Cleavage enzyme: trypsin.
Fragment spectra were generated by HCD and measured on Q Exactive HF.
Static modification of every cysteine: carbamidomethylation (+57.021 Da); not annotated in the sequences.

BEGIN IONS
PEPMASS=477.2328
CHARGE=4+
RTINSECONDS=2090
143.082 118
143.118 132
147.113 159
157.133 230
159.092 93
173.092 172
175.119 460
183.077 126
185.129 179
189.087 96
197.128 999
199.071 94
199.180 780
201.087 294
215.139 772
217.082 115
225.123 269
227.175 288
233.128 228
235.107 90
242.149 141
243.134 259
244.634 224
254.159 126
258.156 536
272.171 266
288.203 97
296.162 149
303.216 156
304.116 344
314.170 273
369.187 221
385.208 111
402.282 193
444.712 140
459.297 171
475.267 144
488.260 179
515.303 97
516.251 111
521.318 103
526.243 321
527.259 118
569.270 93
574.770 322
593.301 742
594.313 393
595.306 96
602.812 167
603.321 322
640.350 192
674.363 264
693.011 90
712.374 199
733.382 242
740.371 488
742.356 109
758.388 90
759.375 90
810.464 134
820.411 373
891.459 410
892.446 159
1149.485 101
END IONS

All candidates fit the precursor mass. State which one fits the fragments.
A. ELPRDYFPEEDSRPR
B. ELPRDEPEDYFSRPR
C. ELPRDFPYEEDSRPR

The answer is C. Count the b and y ions that match: 7 for A, 6 for B and 10 for C.

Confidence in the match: secure
Assigned peaks: 175.119 = y1; 215.139 = a2; 225.123 = b2-H2O; 243.134 = b2; 254.159 = y2-H2O; 258.156 = y4++; 272.171 = y2; 369.187 = int PRD; 444.712 = y7++; 515.303 = y4; 526.243 = y8++; 574.770 = y9++; 593.301 = b5-H2O; 740.371 = b6-H2O; 758.388 = b6; 759.375 = y6
Another precursor seems to contribute: ILEALASSEDVRK (3+), giving 147.113 = y1; 227.175 = b2; 303.216 = y2; 402.282 = y3; 733.382 = y6; 820.411 = y7; 891.459 = y8